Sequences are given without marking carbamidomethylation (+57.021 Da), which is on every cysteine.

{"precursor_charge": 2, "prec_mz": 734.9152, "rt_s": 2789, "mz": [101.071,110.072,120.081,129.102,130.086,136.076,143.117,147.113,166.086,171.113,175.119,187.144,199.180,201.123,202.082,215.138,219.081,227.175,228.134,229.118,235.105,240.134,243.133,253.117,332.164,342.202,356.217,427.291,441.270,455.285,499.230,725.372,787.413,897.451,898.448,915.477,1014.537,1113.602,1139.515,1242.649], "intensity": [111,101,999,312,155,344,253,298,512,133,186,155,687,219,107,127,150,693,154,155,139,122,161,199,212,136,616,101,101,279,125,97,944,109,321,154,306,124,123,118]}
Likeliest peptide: LLEVVQPCLQAAK (99%)
Mods: only the fixed ones
Elemental formula: C65H113N17O19S
Matched intensity: 62%
Bonds covered: 6 of 12
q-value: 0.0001
Taxon: Homo sapiens
Observed mass: 1467.816 Da
Identified fragments: y7 787.413, b2 227.175, a2 199.180, b3 356.217, y8-NH3 898.448, y1-H2O 129.102, y9 1014.537, y1 147.113, b4 455.285, y2-NH3 201.123, int(LE) 243.133, y1-NH3 130.086, int(EV) 229.118, int(VQ) 228.134, y8 915.477, int(LEV) 342.202, int(LE-CO) 215.138, int(QPCL) 499.230, y10 1113.602, y11 1242.649, Q immonium 101.071, int(LEVV) 441.270, a4 427.291

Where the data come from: Organism(s): Homo sapiens. Experimental condition: strain: HEK293T; material: cell lysate; extract: anti-FLAG immunoprecipitate, 3×FLAG peptide eluate; time: 48 h after transfection. Protease for the digest: trypsin. Fragmentation was carried out by HCD, with Q Exactive HF as the instrument.